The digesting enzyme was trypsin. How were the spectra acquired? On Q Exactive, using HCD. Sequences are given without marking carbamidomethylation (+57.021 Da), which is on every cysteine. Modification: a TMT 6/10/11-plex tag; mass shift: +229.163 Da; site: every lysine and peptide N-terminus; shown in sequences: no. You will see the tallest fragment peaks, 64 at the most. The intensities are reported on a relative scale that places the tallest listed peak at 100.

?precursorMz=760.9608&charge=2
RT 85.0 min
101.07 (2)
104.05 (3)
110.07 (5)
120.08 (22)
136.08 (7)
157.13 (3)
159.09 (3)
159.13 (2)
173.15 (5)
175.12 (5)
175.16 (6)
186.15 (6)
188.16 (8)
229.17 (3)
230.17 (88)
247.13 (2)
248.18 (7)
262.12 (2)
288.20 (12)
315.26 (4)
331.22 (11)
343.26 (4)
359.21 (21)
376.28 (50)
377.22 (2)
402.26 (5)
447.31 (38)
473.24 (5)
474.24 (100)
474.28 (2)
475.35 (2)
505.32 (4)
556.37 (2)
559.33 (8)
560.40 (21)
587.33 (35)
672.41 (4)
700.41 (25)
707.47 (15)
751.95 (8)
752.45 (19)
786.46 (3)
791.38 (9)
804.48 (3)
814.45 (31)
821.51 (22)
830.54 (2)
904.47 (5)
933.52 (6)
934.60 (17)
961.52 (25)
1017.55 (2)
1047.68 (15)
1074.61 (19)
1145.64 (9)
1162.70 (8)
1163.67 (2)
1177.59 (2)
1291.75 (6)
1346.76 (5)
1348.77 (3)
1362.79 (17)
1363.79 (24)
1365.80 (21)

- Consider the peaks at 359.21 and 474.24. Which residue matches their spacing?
  The gap equals 115.03 and corresponds to aspartate (D), which has a residue mass of 115.03.

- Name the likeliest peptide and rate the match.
  EDILNFLAK (confidence 0.99)

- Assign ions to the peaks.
  120.08 F immonium, 230.17 whole tag, 262.12 int. NF, 331.22 a1, 359.21 b1, 376.28 y1, 447.31 y2, 474.24 b2, 559.33 a3, 560.40 y3, 587.33 b3, 672.41 a4, 700.41 b4, 707.47 y4, 751.95 precursor-H2O^2+, 752.45 precursor-NH3^2+, 786.46 a5, 804.48 y5-NH3, 814.45 b5, 821.51 y5, 933.52 a6, 934.60 y6, 961.52 b6, 1047.68 y7, 1074.61 b7, 1145.64 b8, 1162.70 y8

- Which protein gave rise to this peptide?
  Dihydrolipoamide acetyltransferase component of pyruvate dehydrogenase complex (DBT, A0A669DVE3), residues 195 to 203.

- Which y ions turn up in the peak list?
  y1, y2, y3, y4, y5, y6, y7 and y8.

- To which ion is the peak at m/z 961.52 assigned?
  You are looking at b6 at m/z 961.52, which corresponds to the first 6 residues (EDILNF), charge 1+.

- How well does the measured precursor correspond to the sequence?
  Calc. m/z 760.9581, error +3.6 ppm.